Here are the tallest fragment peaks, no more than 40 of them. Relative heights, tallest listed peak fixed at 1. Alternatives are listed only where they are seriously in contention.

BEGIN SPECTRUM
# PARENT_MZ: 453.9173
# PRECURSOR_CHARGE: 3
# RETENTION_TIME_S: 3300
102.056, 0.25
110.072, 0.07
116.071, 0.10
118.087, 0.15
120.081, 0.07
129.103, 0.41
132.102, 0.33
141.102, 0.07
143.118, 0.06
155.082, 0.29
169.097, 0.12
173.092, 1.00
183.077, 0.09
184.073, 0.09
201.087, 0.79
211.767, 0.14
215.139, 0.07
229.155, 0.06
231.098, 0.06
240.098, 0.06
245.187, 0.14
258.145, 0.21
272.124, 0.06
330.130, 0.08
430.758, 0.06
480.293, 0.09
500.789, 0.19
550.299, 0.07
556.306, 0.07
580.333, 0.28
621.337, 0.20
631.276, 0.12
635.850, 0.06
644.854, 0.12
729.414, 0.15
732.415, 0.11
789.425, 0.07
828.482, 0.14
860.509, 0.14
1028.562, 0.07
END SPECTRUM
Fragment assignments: {"y1": 132.102, "y2": 245.187, "y6": 732.415, "y7": 860.509, "y7++": 430.758, "y8++": 480.293, "y10++": 580.333, "y11++": 644.854, "b2": 201.087, "b3": 272.124, "y11-H2O++": 635.850, "b2-H2O": 183.077, "a2": 173.092, "int(TE)": 231.098, "int(KE)": 258.145, "int(EAE)": 330.130, "Imm-E": 102.056}
Top candidate: AEAEVKEKTELL
Confidence in the match: very strong
Other possibilities: none
Formula: C59H102N14O22 | Calculated monoisotopic mass: 1358.7293 Da | Mass error: +0.6 ppm | Share of listed intensity explained: 58% | Bonds covered: 8 of 11 | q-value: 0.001 | Neutral mass: 1358.730 Da | Order not fixed by the main ion series: E7-E10

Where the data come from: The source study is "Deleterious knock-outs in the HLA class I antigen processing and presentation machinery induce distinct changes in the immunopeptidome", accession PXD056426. The sample was prepared from Homo sapiens. Experimental condition: strain: HAP1; material: cultured cells; extract: HLA class I immunopeptides (W6/32 immunoprecipitation). The spectra come from peptides that were not subjected to protease digestion. The spectra come from Q Exactive HF, and fragmentation was by HCD.